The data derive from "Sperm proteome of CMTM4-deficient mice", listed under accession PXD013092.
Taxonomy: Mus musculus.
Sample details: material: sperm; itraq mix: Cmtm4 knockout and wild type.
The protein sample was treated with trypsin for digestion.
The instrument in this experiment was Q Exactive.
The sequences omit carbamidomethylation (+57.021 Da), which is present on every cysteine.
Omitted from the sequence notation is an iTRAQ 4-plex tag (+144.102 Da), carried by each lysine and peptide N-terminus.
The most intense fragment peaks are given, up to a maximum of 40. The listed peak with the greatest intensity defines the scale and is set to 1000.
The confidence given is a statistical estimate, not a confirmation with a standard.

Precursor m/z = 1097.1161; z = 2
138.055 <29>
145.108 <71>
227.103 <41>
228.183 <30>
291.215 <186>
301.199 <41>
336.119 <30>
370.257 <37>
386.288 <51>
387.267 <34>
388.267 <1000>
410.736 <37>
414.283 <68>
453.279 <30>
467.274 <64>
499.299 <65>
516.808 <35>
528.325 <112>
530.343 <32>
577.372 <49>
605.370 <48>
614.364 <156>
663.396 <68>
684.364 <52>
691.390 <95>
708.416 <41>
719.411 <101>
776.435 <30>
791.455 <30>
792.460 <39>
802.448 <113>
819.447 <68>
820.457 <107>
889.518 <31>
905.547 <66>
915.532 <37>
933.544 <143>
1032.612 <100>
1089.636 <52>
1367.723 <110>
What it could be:
1) KGMNTLVGYDLVPEPK (almost certain, 99%)
PTMs: only the fixed ones; Elemental formula: C91[13C]9H165N22[15N]3O27S; Precursor mass error: -2.9 ppm; Share of listed intensity explained: 74%
Annotation:
| m/z | ion |
|---|---|
| 291.22 | y1 |
| 388.27 | y2 |
| 614.36 | y4 |
| 605.37 | b3 |
| 719.41 | b4 |
| 820.46 | b5 |
| 933.54 | b6 |
| 1032.61 | b7 |
| 1089.64 | b8 |
| 1367.72 | b10 |
| 684.36 | b10++ |
| 370.26 | y2-H2O |
| 499.30 | y3-H2O |
| 802.45 | b5-H2O |
| 915.53 | b6-H2O |
| 577.37 | a3 |
| 792.46 | a5 |
| 905.55 | a6 |
| 227.10 | PE internal |
| 336.12 | GYD internal |
| 145.11 | cleaved tag |